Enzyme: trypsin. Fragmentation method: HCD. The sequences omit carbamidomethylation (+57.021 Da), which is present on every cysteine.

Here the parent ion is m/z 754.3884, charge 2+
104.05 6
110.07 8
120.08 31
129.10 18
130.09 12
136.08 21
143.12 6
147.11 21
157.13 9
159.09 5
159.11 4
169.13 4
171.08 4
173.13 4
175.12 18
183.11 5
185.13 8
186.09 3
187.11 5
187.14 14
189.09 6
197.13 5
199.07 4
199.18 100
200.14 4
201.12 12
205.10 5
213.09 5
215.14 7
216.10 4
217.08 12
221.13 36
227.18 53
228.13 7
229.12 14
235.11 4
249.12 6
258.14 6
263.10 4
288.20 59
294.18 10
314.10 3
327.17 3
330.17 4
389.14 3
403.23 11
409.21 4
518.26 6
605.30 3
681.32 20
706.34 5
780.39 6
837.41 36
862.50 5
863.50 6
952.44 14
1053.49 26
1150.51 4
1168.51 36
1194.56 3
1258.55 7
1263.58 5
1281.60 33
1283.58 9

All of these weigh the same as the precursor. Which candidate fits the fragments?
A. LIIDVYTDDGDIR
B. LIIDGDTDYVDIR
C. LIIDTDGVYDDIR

Answer: C, LIIDTDGVYDDIR. Number of matched b and y ions: 7 for A, 8 for B and 12 for C.

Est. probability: 0.99
Identified fragments:
| m/z | ion |
|---|---|
| 175.12 | y1 |
| 288.20 | y2 |
| 403.23 | y3 |
| 518.26 | y4 |
| 681.32 | y5 |
| 780.39 | y6 |
| 837.41 | y7 |
| 952.44 | y8 |
| 1053.49 | y9 |
| 1168.51 | y10 |
| 1281.60 | y11 |
| 227.18 | b2 |
| 1150.51 | y10-H2O |
| 1263.58 | y11-H2O |
| 199.18 | a2 |
| 189.09 | internal DT-CO |
| 199.07 | internal DT-H2O |
| 201.12 | internal ID-CO |
| 217.08 | internal DT |
| 229.12 | internal ID |
| 330.17 | internal IDT |
| 136.08 | imm(Y) |